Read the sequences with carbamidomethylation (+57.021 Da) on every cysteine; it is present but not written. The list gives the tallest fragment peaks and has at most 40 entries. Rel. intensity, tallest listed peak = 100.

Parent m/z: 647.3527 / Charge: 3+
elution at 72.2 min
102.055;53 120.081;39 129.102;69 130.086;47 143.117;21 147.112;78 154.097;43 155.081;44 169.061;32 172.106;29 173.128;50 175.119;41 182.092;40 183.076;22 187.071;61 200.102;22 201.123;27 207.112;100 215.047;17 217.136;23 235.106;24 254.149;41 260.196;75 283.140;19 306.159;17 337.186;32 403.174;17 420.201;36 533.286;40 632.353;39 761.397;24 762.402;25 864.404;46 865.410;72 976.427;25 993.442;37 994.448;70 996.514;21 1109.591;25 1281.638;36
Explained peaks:
147.112	y1 +K
260.196	y2 +L
200.102	b2 +QA
129.102	y1-H2O
130.086	y1-NH3
762.402	y14-NH3^2
182.092	b2-H2O
183.076	b2-NH3
283.140	b3-H2O
172.106	a2
102.055	immonium E
Peptide: QATVGDINTERPGLLDLK, 0.60 / anything else, 0.40
Measured neutral mass: 1939.036 Da

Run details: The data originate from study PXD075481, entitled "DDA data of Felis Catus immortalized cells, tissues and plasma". The biological material was derived from Felis catus. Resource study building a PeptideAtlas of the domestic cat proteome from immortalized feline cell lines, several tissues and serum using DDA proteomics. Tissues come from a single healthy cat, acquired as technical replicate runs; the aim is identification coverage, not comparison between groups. Sample conditions: material: brain tissue; health: healthy. Digest: trypsin. How were the spectra acquired? On Q Exactive HF, using HCD.